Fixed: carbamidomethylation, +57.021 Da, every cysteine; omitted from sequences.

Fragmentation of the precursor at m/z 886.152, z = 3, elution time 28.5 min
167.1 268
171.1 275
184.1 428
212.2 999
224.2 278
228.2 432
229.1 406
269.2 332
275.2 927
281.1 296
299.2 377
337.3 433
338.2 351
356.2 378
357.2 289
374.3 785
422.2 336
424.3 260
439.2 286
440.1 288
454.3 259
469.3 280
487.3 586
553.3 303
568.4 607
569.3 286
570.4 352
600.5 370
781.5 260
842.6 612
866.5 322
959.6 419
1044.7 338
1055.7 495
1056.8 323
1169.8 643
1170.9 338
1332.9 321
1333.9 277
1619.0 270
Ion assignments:
275.2 → y2
374.3 → y3
487.3 → y4
600.5 → y5
842.6 → y7
1055.7 → y9
1169.8 → y10
1332.9 → y11
171.1 → b2
469.3 → b5
570.4 → b6
356.2 → y3-H2O
553.3 → b6-NH3
1056.8 → y9 13C
1170.9 → y10 13C
1333.9 → y11 13C
Possible peptides: {"LGPNSTGIADLGNNYNNVNKLIVKK": "fairly high, 90%"}
PTMs: none; Formula: C116H194N34O37; Calculated mass: 2655.4344 Da; Intensity explained: 45%; Bond coverage: 11 of 24; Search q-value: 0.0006

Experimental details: Species: Chlamydomonas reinhardtii. The sample: material: cells; genotype: expressing Venus-3xFLAG-tagged chloroplast protein; treatment: anti-FLAG affinity purification; medium: TP medium, air bubbling, 150 umol photons m-2 s-1 light; extract: FLAG pull-down eluate, in-gel tryptic digest. Cleaved with trypsin. Instrument = Orbitrap Fusion Lumos. Fragment masses are of low resolution, good to about 0.5 m/z.